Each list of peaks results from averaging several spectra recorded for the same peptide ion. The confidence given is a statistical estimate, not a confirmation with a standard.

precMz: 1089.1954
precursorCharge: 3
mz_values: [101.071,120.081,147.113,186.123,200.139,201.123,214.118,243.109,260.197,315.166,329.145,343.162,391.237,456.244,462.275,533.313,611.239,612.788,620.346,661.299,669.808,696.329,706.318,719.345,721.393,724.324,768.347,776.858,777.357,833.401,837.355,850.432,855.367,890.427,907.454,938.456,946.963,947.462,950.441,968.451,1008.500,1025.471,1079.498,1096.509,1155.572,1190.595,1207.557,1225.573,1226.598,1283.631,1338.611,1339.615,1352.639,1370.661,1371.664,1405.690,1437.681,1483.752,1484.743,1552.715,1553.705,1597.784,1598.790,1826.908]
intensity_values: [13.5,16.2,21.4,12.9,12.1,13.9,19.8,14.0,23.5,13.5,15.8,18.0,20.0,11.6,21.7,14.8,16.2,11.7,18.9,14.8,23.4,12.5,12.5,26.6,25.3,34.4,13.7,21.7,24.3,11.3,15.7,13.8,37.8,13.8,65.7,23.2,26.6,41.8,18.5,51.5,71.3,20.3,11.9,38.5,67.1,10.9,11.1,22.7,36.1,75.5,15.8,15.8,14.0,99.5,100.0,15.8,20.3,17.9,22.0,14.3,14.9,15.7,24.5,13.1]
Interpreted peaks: 1371.664 y25^2; 1370.661 y14; 1283.631 y13; 1008.500 y10; 1155.572 y11; 907.454 y9; 1226.598 y12; 721.393 y7; 1598.790 y16 M+1; 260.197 y2; 1484.743 y15 M+1; 462.275 y4; 147.113 y1; 391.237 y3; 620.346 y6; 343.162 DLN internal; 1483.752 y15; 120.081 imm. F; 1597.784 y16; 533.313 y5; 1352.639 y14-H2O; 201.123 LS internal; 890.427 y9-NH3; 850.432 y8; 101.071 imm. Q; 315.166 NLS internal; 456.244 DLNL internal; 833.401 y8-NH3
Top hit: EGSHIMLGAQN[HexNAc]VDLNLSGAFTGETSAAMLK - 45%; EGSHIMLGAQNVDLN[HexNAc]LSGAFTGETSAAMLK - 35%; EGS[HexNAc]HIMLGAQNVDLNLSGAFTGETSAAMLK - 20%
From protein: Triosephosphate isomerase (tpiA, P0A858)
Residues: 55-84

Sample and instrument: Taxon: Escherichia coli. The fragments were produced by HCD.